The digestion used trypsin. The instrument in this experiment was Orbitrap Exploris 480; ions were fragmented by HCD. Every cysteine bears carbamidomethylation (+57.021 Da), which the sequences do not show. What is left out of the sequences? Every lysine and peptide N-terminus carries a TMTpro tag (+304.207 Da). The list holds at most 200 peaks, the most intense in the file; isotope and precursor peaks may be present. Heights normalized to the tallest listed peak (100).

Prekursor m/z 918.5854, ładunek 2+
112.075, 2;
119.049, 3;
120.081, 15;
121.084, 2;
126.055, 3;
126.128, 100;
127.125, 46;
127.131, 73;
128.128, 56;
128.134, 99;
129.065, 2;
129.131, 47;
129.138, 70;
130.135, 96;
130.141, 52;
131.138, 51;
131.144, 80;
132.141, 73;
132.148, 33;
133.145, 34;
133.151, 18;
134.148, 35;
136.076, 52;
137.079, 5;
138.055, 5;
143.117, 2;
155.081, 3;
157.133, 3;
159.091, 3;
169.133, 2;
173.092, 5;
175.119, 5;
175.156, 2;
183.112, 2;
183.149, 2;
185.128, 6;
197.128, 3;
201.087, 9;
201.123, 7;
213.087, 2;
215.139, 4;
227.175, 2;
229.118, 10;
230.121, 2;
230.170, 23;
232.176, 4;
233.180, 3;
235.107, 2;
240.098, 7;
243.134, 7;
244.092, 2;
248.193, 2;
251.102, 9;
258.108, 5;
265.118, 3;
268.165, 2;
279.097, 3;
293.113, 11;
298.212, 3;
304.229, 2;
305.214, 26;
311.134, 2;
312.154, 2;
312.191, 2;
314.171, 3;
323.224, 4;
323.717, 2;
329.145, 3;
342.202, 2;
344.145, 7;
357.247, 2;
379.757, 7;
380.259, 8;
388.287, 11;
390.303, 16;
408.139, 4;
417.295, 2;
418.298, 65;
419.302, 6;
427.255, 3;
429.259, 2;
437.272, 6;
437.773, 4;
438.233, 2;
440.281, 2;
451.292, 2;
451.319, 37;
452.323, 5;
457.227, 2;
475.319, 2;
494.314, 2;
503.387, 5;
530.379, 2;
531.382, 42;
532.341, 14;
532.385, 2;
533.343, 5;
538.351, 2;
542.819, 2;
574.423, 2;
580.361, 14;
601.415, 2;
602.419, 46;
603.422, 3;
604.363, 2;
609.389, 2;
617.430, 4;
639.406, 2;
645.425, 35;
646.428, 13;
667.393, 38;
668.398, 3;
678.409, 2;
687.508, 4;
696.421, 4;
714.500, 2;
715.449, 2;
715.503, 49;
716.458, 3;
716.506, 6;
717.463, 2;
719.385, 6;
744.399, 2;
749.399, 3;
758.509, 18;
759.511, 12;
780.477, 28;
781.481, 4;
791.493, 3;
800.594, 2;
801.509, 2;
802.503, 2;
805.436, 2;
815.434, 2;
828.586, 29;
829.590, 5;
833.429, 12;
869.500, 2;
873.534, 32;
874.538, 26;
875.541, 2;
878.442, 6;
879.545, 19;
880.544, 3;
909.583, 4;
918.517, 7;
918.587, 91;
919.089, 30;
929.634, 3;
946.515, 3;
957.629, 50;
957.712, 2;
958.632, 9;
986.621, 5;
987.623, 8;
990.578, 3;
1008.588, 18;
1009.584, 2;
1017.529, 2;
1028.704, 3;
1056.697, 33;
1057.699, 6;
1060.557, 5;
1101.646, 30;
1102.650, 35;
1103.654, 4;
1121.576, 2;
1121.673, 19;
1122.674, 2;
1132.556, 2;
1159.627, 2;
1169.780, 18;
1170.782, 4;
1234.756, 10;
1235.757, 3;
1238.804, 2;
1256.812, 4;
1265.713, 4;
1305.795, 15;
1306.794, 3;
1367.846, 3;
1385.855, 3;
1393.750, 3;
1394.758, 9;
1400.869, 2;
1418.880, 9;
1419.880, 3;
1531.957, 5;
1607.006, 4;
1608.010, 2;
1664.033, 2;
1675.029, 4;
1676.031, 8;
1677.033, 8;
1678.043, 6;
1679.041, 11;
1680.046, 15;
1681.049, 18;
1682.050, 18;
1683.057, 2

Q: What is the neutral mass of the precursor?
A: 1835.156 Da [(m/z − 1.00728) × 2].

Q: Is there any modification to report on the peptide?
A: The answer is yes: deamidation on Q10.

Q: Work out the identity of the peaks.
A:
tag reporter: 126.13
tag reporter: 127.13
tag reporter: 127.13
tag reporter: 128.13
tag reporter: 128.13
tag reporter: 129.13
tag reporter: 129.14
tag reporter: 130.14
tag reporter: 130.14
tag reporter: 131.14
tag reporter: 131.14
tag reporter: 132.14
tag reporter: 132.15
tag reporter: 133.15
tag reporter: 133.15
tag reporter: 134.15
int(IA-CO): 157.13
int(LS-H2O): 183.11
int(IA): 185.13
int(LS): 201.12
int(LE-CO): 215.14
int(LL): 227.18
int(EV): 229.12
int(EV) iso1: 230.12
int(LE): 243.13
int(IAL): 298.21
tag ion: 305.21
int(LEV): 342.20
a1: 390.30
b1: 418.30
b1 iso1: 419.30
int(ALLE): 427.26
y5 2+: 440.28
y1: 451.32
y1 iso1: 452.32
a2: 503.39
b2: 531.38
b2 iso1: 532.39
a3: 574.42
y2: 580.36
b3: 602.42
b3 iso1: 603.42
y3: 667.39
y3 iso1: 668.40
a4: 687.51
b4: 715.50
b4 iso1: 716.51
y4: 780.48
y4 iso1: 781.48
a5: 800.59
b5: 828.59
b5 iso1: 829.59
y5: 879.55
y5 iso1: 880.54
parent-H2O 2+: 909.58
parent 2+: 918.59
parent 2+ iso1: 919.09
a6: 929.63
b6: 957.63
b6 iso1: 958.63
y6-H2O: 990.58
y6: 1008.59
y6 iso1: 1009.58
a7: 1028.70
b7: 1056.70
b7 iso1: 1057.70
y7: 1121.67
y7 iso1: 1122.67
b8: 1169.78
b8 iso1: 1170.78
y8: 1234.76
y8 iso1: 1235.76
b9-H2O: 1238.80
b9: 1256.81
y9: 1305.80
y9 iso1: 1306.79
b10-H2O: 1367.85
b10: 1385.86
y10-H2O: 1400.87
y10: 1418.88
y10 iso1: 1419.88

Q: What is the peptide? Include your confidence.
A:
* LIALLEVLSQ[Deamidated]K 0.99

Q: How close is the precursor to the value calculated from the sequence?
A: Theoretical m/z 918.5887; mass error -3.6 ppm.